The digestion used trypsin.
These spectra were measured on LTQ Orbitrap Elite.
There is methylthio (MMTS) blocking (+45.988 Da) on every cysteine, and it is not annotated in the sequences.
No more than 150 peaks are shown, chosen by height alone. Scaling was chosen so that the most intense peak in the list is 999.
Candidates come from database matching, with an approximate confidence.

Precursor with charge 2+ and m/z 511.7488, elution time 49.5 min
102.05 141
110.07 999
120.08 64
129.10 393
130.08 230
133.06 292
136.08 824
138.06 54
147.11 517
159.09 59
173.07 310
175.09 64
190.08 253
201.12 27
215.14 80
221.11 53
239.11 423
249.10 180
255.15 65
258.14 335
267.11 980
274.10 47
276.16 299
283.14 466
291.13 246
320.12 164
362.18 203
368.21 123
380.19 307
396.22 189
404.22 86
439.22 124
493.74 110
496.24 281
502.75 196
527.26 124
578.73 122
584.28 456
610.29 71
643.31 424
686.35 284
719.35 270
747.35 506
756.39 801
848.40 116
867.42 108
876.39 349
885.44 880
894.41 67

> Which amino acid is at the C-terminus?
K, lysine.

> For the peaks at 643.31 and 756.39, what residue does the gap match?
Difference 113.08, in line with leucine or isoleucine (L/I) (residue mass 113.08).

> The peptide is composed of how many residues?
The peptide is 8 residues long.

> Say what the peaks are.
110.07 [immonium H], 267.11 [b2+], 885.44 [y7+], 136.08 [immonium Y], 756.39 [y6+], 747.35 [b6+], 584.28 [b5+], 643.31 [y5+], 239.11 [a2+], 876.39 [b7+], 258.14 [y2-H2O+], 380.19 [b3+], 276.16 [y2+], 496.24 [y4+], 719.35 [a6+], 362.18 [b3-H2O+], 502.75 [precursor-H2O++], 249.10 [b2-H2O+], 102.05 [immonium E], 439.22 [y3+], 527.26 [b4+], 848.40 [a7+], 867.42 [y7-H2O+], 120.08 [immonium F]

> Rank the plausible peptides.
HEIFGYEK
Chance of being right: 0.99
Other contenders: none close

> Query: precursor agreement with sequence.
The theoretical value, m/z 511.7507, yields a relative error of -3.8 ppm.

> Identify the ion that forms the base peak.
At m/z 110.07: immonium H, corresponding to the immonium ion of histidine.

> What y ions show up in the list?
y2, y3, y4, y5, y6 and y7.